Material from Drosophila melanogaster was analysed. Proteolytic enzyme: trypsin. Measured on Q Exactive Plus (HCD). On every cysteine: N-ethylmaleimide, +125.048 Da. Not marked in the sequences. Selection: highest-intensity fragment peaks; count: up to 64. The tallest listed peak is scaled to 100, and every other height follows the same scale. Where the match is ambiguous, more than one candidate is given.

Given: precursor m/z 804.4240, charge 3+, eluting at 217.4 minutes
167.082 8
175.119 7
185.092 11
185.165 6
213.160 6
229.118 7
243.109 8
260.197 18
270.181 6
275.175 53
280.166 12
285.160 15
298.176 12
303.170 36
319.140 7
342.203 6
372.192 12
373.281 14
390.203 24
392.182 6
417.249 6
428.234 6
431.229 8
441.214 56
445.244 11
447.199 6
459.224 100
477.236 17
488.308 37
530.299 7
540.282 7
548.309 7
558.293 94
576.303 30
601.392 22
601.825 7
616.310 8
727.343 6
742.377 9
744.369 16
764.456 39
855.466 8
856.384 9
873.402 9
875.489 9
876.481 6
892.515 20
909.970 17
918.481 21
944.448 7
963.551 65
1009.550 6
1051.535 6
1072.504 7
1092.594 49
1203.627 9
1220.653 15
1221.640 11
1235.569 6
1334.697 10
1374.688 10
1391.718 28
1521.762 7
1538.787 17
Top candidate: (ac)-IFSSVPSIFGNQEAQYIDLIK, probability 0.85
Modifications: acetylation on the N-terminus | Theoretical neutral mass: 2410.2420 Da | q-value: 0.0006 | Precursor neutral mass: 2410.250 Da
Ion assignments: {"459.224": "b4-H2O", "558.293": "b5-H2O", "963.551": "y8", "275.175": "a2", "1092.594": "y9", "764.456": "y6", "488.308": "y4", "303.170": "b2", "576.303": "b5", "1391.718": "y12", "390.203": "b3", "601.392": "y5", "918.481": "y16++", "892.515": "y7", "260.197": "y2", "1538.787": "y13", "477.236": "b4", "909.970": "y16-NH3++", "285.160": "b2-H2O", "1220.653": "y10", "373.281": "y3", "298.176": "int. PSI", "280.166": "int. PSI-H2O", "372.192": "b3-H2O", "445.244": "int. PSIF", "185.092": "int. PS", "1334.697": "y11", "1374.688": "y12-NH3", "875.489": "y7-NH3", "742.377": "b7-H2O", "1203.627": "y10-NH3", "855.466": "b8-H2O", "616.310": "int. PSIFGN", "167.082": "int. PS-H2O", "243.109": "int. NQ", "1521.762": "y13-NH3", "548.309": "a5", "319.140": "int. FGN", "229.118": "int. ID", "601.825": "y10-H2O++", "342.203": "int. IDL", "392.182": "int. YID", "447.199": "int. FGNQ"}